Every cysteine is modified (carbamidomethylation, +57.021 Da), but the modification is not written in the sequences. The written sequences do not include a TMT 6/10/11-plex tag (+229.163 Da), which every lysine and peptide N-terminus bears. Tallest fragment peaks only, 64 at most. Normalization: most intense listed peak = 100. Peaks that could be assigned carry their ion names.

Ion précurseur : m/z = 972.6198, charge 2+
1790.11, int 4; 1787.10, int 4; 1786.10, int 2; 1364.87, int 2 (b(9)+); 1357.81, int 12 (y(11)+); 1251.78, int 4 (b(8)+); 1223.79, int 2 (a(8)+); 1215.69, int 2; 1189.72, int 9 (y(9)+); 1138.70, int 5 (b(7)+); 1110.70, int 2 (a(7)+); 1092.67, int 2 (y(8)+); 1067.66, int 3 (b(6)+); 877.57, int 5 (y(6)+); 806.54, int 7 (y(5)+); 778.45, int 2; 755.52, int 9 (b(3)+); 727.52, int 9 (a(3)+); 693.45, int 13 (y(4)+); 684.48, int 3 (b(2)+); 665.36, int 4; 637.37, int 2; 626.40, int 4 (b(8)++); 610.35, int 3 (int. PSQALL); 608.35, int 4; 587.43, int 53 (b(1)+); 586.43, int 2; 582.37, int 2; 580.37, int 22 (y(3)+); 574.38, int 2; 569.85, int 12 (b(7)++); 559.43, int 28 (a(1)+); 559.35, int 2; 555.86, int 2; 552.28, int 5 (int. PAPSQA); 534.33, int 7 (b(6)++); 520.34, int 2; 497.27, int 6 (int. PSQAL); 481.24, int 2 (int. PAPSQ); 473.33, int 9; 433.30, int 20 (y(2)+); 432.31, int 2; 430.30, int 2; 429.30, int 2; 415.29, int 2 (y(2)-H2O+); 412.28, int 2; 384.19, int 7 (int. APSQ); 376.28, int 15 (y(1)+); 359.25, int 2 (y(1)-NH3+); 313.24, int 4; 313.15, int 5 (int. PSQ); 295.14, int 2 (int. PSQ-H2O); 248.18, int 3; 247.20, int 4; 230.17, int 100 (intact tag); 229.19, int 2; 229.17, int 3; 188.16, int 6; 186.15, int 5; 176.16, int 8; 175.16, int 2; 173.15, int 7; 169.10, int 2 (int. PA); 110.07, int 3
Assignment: KPAPSQALLFGK - 99%
Formula: C83[13C]12H157N18[15N]3O21 | Monoisotopic mass: 1943.2177 Da | Mass error: +3.8 ppm | Share of listed intensity explained: 80% | Neutral mass: 1943.225 Da | Order not fixed by the main ion series: S5-Q6

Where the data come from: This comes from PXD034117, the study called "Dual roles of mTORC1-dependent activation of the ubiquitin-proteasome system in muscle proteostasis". The sample material stems from Mus musculus. Recorded for this sample: material: skeletal muscle. Cleaved with trypsin. The experiment used Q Exactive HF as its mass spectrometer.